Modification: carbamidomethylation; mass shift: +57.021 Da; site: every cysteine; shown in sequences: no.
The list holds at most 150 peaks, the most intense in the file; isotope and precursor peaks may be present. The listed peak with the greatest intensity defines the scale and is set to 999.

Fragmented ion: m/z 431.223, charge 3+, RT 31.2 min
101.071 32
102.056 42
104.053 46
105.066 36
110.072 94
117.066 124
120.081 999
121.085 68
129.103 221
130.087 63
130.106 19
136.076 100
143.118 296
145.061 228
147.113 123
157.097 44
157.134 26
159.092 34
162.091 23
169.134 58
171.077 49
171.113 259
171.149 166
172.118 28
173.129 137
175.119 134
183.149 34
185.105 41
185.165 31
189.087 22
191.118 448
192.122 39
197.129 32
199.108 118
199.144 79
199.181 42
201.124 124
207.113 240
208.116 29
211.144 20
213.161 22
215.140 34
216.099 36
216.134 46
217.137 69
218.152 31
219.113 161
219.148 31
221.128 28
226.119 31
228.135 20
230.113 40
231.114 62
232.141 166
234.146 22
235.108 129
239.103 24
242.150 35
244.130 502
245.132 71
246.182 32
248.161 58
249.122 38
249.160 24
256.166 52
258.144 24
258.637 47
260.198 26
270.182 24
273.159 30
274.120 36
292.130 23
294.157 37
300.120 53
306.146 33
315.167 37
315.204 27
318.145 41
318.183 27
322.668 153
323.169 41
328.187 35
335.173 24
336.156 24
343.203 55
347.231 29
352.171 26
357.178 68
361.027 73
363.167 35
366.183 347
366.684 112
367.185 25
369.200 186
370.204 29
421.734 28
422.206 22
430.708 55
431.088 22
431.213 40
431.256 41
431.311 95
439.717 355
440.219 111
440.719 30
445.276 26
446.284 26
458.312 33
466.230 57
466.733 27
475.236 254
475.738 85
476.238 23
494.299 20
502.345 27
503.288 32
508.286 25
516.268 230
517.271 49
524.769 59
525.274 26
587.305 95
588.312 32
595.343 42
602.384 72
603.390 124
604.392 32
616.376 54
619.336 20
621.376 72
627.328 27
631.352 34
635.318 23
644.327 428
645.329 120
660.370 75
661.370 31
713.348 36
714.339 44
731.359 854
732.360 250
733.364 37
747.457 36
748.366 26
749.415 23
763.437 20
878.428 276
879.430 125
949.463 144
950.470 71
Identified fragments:
175.119: y1
232.141: y2
369.200: y3
185.105: y3^2
516.268: y4
258.637: y4^2
587.305: y5
294.157: y5^2
644.327: y6
322.668: y6^2
731.359: y7
366.183: y7^2
878.428: y8
439.717: y8^2
949.463: y9
475.236: y9^2
524.769: y10^2
145.061: b2
244.130: b3
352.171: y3-NH3
713.348: y7-H2O
714.339: y7-NH3
357.178: y7-H2O^2
466.230: y9-H2O^2
226.119: b3-H2O
117.066: a2
216.134: a3
129.103: GV-CO internal
143.118: VA-CO internal
157.097: GV internal
171.113: VA internal
171.149: VV-CO internal
191.118: AF-CO internal
199.144: VV internal
207.113: FS-CO internal
216.099: SGA internal
219.113: AF internal
235.108: FS internal
256.166: GVV internal
270.182: VVA internal
274.120: FSG-H2O internal
292.130: FSG internal
306.146: AFS internal
318.183: VAF internal
363.167: AFSG internal
110.072: immonium H
120.081: immonium F
121.085: immonium F+i
130.106: GV-CO internal+i
172.118: VA internal+i
192.122: AF-CO internal+i
208.116: FS-CO internal+i
245.132: b3+i
323.169: y6^2+i
366.684: y7^2+i
367.185: y7^2+2i
370.204: y3+i
440.219: y8^2+i
440.719: y8^2+2i
466.733: y9-H2O^2+i
475.738: y9^2+i
476.238: y9^2+2i
517.271: y4+i
525.274: y10^2+i
588.312: y5+i
645.329: y6+i
732.360: y7+i
733.364: y7+2i
879.430: y8+i
950.470: y9+i
Peptide matches:
#1 SGVVAFSGAFHGR (prob. 99%)
Modifications: none | Backbone bonds with an ion: 11 of 12 | Taxon: Photorhabdus laumondii | Order not shown by the fragments: S1-G2

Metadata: The sample comes from Photorhabdus laumondii. Proteins were subjected to digestion with trypsin. MS instrument: Q Exactive.